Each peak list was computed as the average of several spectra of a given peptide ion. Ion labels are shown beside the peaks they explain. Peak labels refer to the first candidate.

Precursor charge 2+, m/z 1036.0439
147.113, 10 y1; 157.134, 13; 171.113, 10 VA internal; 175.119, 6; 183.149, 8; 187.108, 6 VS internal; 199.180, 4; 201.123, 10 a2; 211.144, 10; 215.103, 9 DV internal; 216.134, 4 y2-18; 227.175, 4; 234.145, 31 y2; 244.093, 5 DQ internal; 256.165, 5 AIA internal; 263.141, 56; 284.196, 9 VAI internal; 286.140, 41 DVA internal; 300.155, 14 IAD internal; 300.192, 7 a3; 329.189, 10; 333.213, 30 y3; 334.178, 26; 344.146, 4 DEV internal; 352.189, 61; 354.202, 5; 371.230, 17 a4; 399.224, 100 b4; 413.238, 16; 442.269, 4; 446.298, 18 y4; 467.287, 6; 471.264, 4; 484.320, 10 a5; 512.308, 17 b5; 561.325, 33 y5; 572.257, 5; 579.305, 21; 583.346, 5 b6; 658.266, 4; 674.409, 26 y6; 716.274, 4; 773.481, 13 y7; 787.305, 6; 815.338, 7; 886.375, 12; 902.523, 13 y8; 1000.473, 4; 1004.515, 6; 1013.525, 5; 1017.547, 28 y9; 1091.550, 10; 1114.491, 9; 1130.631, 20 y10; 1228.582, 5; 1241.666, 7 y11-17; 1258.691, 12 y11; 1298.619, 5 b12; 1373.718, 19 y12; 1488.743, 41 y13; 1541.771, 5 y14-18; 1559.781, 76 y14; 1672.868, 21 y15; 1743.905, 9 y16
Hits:
1) IDVAIADDQLDEVIDIVSK, very high
Modified residues: none
Formula: C90H151N21O34
Calculated monoisotopic mass: 2070.0732 Da
Matched intensity: 67%
Cleavages seen: 16 of 18
Protein: Nitrogen regulatory protein GlnK (glnK, P0AC55)
Residues: 61-79
Taxon: Escherichia coli

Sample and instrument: Sample source (organism): Escherichia coli. Fragmentation technique: HCD.